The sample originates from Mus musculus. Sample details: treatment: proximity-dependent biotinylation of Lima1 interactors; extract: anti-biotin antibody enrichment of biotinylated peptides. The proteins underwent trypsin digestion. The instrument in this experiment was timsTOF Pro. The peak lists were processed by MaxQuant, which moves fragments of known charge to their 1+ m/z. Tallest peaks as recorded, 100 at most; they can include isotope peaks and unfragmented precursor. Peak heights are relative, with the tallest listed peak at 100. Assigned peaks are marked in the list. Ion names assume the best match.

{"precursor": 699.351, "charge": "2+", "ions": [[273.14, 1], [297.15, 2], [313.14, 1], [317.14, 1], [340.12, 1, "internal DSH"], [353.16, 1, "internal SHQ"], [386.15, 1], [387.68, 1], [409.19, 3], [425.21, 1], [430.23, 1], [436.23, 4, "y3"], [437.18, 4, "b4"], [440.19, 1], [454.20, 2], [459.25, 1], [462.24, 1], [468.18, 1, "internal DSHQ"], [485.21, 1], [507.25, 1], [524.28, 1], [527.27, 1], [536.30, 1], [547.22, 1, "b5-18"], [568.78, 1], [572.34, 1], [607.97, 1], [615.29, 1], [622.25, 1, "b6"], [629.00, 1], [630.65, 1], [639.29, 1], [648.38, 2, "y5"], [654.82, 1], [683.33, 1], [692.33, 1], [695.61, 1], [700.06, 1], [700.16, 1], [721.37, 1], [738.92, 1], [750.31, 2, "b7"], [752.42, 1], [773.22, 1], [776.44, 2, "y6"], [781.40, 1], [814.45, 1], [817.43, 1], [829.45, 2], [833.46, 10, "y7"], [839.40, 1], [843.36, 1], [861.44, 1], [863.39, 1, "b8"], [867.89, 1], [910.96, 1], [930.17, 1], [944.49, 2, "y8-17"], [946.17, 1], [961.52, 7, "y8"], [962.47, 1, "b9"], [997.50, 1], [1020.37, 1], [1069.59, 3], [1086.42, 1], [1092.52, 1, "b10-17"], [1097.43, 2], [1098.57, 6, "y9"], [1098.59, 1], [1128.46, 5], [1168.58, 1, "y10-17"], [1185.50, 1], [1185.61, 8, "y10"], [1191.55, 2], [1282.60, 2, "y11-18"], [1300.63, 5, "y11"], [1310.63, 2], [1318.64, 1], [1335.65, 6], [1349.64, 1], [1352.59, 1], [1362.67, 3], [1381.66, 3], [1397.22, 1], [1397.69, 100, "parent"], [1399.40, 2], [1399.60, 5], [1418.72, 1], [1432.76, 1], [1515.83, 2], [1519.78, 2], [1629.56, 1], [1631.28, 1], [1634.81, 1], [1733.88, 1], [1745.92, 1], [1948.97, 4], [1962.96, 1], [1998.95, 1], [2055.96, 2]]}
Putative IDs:
#1 PDSHQGQIVFNR - 99%
Formula: C60H92N20O19
Bonds covered: 9 of 11
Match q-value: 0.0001
Taxon: Mus musculus
Residues the ladder does not order: F10-R12